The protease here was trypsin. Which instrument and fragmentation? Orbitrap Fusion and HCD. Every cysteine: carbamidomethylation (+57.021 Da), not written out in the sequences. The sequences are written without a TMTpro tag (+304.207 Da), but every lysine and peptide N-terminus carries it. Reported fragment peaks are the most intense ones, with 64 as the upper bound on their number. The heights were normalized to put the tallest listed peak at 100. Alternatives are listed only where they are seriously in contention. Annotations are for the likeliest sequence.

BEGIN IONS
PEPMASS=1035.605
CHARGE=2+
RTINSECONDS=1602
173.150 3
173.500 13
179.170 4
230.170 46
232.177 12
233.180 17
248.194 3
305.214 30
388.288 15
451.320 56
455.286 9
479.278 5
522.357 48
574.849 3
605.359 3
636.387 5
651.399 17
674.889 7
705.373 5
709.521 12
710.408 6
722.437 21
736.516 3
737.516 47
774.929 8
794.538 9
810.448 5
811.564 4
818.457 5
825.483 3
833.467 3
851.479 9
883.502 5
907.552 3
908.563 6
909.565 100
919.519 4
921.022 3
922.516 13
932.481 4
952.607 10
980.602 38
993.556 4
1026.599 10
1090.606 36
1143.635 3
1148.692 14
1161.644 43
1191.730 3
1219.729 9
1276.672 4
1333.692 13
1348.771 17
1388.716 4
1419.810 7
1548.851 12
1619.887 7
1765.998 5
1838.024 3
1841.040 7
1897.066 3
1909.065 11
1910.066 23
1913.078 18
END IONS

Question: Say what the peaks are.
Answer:
451.32,y1
522.36,y2
651.40,y3
722.44,y4
851.48,y5
922.52,y6
993.56,y7
1090.61,y8
1161.64,y9
1276.67,y10
1333.69,y11
737.52,b1
794.54,b2
909.57,b3
980.60,b4
1148.69,b6
574.85,b6^2
1219.73,b7
1348.77,b8
674.89,b8^2
1419.81,b9
710.41,b9^2
1548.85,b10
774.93,b10^2
1619.89,b11
810.45,b11^2
833.47,y5-H2O
1143.64,y9-H2O
709.52,a1
952.61,a4
1191.73,a7
1026.60,parent-H2O^2
305.21,cleaved tag

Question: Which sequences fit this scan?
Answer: KGDAPAAEAEAK - secure

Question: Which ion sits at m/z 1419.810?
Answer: mz=1419.810; ion=b9; description=the first 9 residues (KGDAPAAEA), charge 1+

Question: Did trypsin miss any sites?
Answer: 1 skipped, after K1.

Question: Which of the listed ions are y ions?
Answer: y1, y2, y3, y4, y5, y6, y7, y8, y9, y10 and y11.

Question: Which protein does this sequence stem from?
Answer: Neuromodulin (Gap43, P07936), residues 56 to 67.